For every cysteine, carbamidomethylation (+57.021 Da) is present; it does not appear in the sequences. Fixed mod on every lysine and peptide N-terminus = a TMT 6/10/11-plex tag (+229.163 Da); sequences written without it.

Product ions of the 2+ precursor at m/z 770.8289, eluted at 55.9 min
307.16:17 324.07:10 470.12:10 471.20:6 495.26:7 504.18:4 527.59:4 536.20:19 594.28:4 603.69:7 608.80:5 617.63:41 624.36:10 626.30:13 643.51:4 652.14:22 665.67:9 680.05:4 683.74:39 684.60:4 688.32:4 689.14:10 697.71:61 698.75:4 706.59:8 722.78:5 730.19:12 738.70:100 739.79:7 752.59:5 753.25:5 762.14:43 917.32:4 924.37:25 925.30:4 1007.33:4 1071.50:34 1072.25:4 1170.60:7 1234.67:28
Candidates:
#1 QHENWM[Oxidation]YCQ: 99%
Mods: oxidation on M6; Chemical formula: C63[13C]4H94N17[15N]O20S2; Monoisotopic mass: 1539.6438 Da; Error: -0.3 ppm; Order not shown by the fragments: Q1-H2, N4-W5
Fragment assignments: {"307.16": "y_2", "470.12": "y_3", "495.26": "b_2", "536.20": "b_6++", "617.63": "y_4 or b_7++", "624.36": "b_3", "697.71": "b_8++", "762.14": "precursor-H2O++", "917.32": "y_6", "924.37": "b_5", "925.30": "b_5 isotope", "1071.50": "b_6", "1234.67": "b_7"}

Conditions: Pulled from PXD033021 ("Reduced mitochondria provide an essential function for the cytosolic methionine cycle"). Taxon: Paratrimastix pyriformis. The protease here was trypsin. Spectra from Orbitrap Fusion, fragmentation method CID. Low-resolution MS/MS; allow 0.5 m/z on fragment masses.